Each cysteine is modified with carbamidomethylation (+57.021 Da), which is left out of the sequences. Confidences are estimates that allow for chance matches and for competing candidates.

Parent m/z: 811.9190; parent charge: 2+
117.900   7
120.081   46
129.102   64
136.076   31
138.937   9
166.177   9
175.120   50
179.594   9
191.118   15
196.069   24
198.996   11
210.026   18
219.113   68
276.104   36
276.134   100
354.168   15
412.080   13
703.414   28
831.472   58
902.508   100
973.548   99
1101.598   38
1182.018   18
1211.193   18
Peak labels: 175.12 -> y1; 703.41 -> y7; 831.47 -> y8; 902.51 -> y9; 973.55 -> y10; 1101.60 -> y11; 219.11 -> b2; 276.13 -> b3; 191.12 -> a2; 276.10 -> M(ox)Q internal; 120.08 -> immonium F
Top hit: FAGVM(ox)QAAQAASISVR (confidence 0.99)
Chemical formula: C69H115N21O22S | Theoretical neutral mass: 1621.8246 Da | Cleavages seen: 8 of 15 | Protein match: Hydroxymethylglutaryl-CoA lyase, mitochondrial (Hmgcl, P38060) | Position in protein: 150-165 | Observed mass: 1621.823 Da | Order not shown by the fragments: F1-A2, V4-M5, A10-V15

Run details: Sampled organism(s): Mus musculus. The sample: material: heart mitochondria; extract: digitonin, BN-PAGE gel slices. Protease: trypsin. Acquisition instrument: Q Exactive. Charge deconvolution was applied to those fragments whose charge was readable.